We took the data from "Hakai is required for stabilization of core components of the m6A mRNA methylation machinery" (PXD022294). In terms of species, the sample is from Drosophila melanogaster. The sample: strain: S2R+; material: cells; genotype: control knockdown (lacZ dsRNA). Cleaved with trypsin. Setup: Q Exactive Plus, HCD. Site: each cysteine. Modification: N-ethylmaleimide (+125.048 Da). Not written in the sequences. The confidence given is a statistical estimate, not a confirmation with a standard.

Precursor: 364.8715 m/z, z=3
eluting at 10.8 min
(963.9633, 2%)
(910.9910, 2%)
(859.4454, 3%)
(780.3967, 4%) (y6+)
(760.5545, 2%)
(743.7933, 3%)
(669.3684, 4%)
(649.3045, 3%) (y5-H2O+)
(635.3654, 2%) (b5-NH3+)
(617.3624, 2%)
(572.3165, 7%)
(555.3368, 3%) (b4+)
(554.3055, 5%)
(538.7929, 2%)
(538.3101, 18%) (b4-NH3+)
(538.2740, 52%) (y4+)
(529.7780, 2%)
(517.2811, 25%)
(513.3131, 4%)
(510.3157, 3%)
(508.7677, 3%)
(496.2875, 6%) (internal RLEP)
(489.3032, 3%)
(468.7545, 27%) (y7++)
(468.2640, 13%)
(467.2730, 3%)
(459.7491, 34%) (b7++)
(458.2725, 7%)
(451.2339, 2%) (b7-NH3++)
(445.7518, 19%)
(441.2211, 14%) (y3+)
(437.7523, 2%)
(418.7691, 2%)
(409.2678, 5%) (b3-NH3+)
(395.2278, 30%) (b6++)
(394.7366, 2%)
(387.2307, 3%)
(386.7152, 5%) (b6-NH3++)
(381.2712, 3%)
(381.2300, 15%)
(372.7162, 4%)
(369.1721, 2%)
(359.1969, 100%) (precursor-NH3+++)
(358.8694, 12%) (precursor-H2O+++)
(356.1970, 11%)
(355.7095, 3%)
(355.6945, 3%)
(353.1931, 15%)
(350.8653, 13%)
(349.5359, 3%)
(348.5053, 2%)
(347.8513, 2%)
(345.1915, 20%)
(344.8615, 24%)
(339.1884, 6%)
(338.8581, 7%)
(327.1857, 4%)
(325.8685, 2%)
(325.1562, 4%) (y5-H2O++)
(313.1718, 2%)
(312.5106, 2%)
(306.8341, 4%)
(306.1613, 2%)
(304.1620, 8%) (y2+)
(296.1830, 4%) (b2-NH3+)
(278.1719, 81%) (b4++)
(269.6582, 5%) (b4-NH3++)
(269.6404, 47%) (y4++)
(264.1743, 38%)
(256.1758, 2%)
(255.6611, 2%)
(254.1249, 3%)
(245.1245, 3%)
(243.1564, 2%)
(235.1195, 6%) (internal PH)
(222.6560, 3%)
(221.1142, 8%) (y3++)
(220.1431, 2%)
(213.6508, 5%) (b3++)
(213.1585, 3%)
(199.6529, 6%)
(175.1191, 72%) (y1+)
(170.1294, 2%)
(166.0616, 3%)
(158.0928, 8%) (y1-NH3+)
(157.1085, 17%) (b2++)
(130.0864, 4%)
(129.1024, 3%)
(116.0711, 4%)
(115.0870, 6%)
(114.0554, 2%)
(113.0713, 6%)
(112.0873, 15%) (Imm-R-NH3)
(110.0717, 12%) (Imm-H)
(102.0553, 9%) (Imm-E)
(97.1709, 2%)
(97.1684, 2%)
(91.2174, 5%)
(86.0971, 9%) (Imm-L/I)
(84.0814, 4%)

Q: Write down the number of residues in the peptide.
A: It contains 8 residues.

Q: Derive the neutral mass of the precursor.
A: (m/z − 1.00728) × 3 = 1091.593 Da.

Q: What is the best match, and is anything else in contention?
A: RRLEPHER (99%)

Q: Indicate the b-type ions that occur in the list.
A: b2, b3, b4, b6 and b7.

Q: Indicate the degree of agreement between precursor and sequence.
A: Error in ppm: -2.0 (calculated m/z 364.8722).

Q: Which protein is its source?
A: E1 ubiquitin-activating enzyme (Uba1, Q8T0L3), residues 1158 to 1165.